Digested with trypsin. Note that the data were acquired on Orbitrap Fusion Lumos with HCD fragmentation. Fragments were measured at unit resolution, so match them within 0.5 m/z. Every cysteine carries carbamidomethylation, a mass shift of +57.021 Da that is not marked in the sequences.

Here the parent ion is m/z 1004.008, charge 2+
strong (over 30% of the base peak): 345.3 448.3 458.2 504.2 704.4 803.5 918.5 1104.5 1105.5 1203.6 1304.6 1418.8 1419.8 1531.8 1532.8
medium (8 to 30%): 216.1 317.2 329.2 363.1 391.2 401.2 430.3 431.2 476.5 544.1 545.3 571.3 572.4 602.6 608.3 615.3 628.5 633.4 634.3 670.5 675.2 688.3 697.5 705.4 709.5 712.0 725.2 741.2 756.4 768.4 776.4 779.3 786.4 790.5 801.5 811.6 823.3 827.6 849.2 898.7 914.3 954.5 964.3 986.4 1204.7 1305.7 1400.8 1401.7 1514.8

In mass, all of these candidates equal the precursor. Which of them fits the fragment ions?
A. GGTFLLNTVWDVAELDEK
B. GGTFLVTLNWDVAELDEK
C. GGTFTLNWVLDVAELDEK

Best fit: A
Totals of matched b and y ions: 17 for A, 13 for B and 10 for C.

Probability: 99%
Peak labels: 216.1 -> b3 | 345.3 -> b4-18 | 363.1 -> b4 | 391.2 -> y3 | 448.3 -> a5 | 458.2 -> b5-18 | 504.2 -> y4 | 571.3 -> b6-18 | 602.6 -> y10^2 | 615.3 -> y5-18 | 633.4 -> y5 | 704.4 -> y6 | 705.4 -> y6 iso1 | 776.4 -> a8 | 786.4 -> y7-17 or b8-18 | 803.5 -> y7 | 918.5 -> y8 | 1104.5 -> y9 | 1105.5 -> y9 iso1 | 1203.6 -> y10 | 1304.6 -> y11 | 1305.7 -> y11 iso1 | 1401.7 -> y12-17 | 1418.8 -> y12 | 1419.8 -> y12 iso1 | 1514.8 -> y13-17 | 1531.8 -> y13 | 1532.8 -> y13 iso1